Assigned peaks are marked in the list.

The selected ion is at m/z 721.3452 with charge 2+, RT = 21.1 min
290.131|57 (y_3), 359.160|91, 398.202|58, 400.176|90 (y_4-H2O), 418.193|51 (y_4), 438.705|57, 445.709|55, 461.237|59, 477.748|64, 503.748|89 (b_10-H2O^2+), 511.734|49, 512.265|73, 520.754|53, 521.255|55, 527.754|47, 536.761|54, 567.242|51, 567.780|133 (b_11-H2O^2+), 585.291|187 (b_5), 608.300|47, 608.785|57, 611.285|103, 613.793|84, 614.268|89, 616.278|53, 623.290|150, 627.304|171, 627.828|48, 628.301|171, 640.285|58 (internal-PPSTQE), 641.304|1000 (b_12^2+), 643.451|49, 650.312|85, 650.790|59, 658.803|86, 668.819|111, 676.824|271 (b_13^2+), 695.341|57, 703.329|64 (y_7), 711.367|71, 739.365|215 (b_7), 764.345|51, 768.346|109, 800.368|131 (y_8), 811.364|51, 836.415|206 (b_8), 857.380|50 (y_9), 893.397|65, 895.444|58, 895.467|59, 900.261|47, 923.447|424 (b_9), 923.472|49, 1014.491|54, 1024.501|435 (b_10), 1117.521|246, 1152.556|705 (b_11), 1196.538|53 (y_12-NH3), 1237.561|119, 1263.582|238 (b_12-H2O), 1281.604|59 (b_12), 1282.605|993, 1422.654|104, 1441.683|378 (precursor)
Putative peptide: LDAERGPPSTQEAA (secure, 99%)
PTMs: none | Cleavages seen: 9 of 13 | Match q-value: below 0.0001 | From protein: Phenylalanine--tRNA ligase alpha subunit (FARSA, A7MBD4) | Protein positions: 495-508 | Residues the ladder does not order: L1-R5

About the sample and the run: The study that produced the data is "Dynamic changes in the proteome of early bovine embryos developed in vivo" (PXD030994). The sample comes from Bos taurus. Sample conditions: strain: Holstein (donor dams); material: pooled embryos; setting: developed in vivo; time: blastocyst. Proteolytic enzyme: trypsin. Instrument = timsTOF Pro.